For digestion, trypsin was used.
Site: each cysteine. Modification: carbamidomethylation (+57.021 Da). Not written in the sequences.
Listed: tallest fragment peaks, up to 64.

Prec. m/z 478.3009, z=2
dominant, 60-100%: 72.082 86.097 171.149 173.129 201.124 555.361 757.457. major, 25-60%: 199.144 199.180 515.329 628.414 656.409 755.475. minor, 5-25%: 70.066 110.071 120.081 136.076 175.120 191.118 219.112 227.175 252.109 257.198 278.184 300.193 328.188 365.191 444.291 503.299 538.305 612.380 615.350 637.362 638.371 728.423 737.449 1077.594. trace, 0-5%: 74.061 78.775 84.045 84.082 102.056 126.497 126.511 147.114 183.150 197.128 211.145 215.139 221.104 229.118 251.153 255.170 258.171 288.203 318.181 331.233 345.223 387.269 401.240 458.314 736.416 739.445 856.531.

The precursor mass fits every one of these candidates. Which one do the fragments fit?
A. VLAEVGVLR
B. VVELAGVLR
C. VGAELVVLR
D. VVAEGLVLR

B, i.e. VVELAGVLR. The b and y ion matches total 5 for A, 11 for B, 4 for C and 6 for D.

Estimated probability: 0.99
Fragment ions:
immonium V: 72.082
immonium E-H2O: 84.045
immonium L/I: 86.097
immonium E: 102.056
a2: 171.149
y1: 175.120
b2: 199.144
int VE-CO: 201.124
int VE: 229.118
y5^2: 258.171
y2: 288.203
a3: 300.193
b3: 328.188
y3: 387.269
y4: 444.291
y5: 515.329
y6: 628.414
y7-H2O: 739.445
y7: 757.457
y8: 856.531